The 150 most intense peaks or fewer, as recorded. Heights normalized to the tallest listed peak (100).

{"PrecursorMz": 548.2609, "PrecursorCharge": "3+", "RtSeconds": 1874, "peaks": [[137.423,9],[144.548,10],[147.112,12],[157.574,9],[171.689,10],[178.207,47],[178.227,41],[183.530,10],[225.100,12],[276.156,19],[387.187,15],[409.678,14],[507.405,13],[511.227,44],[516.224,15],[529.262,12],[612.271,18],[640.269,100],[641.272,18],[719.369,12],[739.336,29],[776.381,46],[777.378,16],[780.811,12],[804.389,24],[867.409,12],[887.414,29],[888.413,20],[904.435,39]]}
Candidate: HSGASAEVQK[GG]EEEK
Confidence: confident, 99%
Molecular formula: C66H107N21O28
Theoretical neutral mass: 1641.7594 Da
Precursor mass error: +0.9 ppm
Intensity explained: 67%
Bond coverage: 7 of 13
Protein: DnaJ homolog subfamily C member 7 (DNAJC7, Q99615)
Location: 413-426
Organism: Homo sapiens
Precursor neutral mass: 1641.761 Da
Fragment ions: 147.112 (y1) | 276.156 (y2) | 776.381 (y5) | 904.435 (y6) | 225.100 (b2) | 511.227 (b6) | 640.269 (b7) | 739.336 (b8) | 867.409 (b9) | 387.187 (y3-H2O) | 516.224 (y4-H2O) | 887.414 (y6-NH3) | 612.271 (a7) | 641.272 (b7 iso1) | 777.378 (y5 iso1) | 888.413 (y6-NH3 iso1)

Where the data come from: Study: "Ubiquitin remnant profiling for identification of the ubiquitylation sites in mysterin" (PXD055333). Origin (species): Homo sapiens. Recorded for this sample: strain: HEK293T; material: cells; genotype: mysterin ATPase mutant (K2426A/K2775A) overexpression; extract: K-ε-GG ubiquitin remnant peptide enrichment. enzyme=trypsin. For these measurements the instrument was Orbitrap Fusion Lumos and fragmentation was done by HCD.